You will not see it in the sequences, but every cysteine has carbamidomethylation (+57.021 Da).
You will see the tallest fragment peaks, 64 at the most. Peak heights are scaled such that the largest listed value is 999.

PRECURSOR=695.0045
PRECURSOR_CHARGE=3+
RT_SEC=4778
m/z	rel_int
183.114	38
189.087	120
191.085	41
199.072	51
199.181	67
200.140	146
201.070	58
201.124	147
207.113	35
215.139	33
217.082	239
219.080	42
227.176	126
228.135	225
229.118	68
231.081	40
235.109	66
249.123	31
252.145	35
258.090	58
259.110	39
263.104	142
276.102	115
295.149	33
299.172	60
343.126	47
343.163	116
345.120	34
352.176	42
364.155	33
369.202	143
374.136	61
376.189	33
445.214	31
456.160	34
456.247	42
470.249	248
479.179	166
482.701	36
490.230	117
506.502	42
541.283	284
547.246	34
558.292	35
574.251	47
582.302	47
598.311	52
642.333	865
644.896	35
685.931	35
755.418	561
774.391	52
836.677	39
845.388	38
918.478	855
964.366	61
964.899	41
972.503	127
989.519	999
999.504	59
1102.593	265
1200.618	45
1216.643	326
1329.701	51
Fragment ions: 989.52 y9, 642.33 y6, 918.48 y8, 755.42 y7, 1216.64 y11, 541.28 y5, 1102.59 y10, 470.25 y4, 217.08 internal SE, 228.14 internal IN, 479.18 internal SEFD, 201.12 internal DI-CO, 200.14 internal IN-CO, 369.20 y3, 263.10 internal FD, 972.50 y9-NH3, 189.09 internal SE-CO, 490.23 internal FDIN, 343.16 internal DIN, 276.10 b3, 229.12 internal DI, 235.11 internal AY, 964.37 b9-NH3, 299.17 internal NIA, 258.09 b3-H2O, 201.07 internal MS-H2O, 199.07 internal SE-H2O, 456.25 internal DINI, 219.08 internal MS, 352.18 y3-NH3, 191.09 internal MS-CO, 207.11 internal AY-CO, 345.12 b4-H2O, 376.19 internal FDI, 215.14 internal LT, 295.15 y2-NH3
Rank 1: SGMSEFDINIAYLTATGHR
Confidence in the match: 98%
Modified residues: none; Intensity explained: 85%; Bonds covered: 10 of 18

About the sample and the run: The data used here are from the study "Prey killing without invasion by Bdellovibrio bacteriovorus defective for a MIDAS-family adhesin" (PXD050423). Sample conditions: organism: Escherichia coli prey with Bdellovibrio bacteriovorus predator; strain: B. bacteriovorus HD100 Δbd0875 on E. coli S17-1; material: empty bdelloplasts enriched by Percoll gradient; genotype: predator deletion of bd0875 (MIDAS adhesin). The protease used was trypsin. Note that the data were acquired on Q Exactive with HCD fragmentation.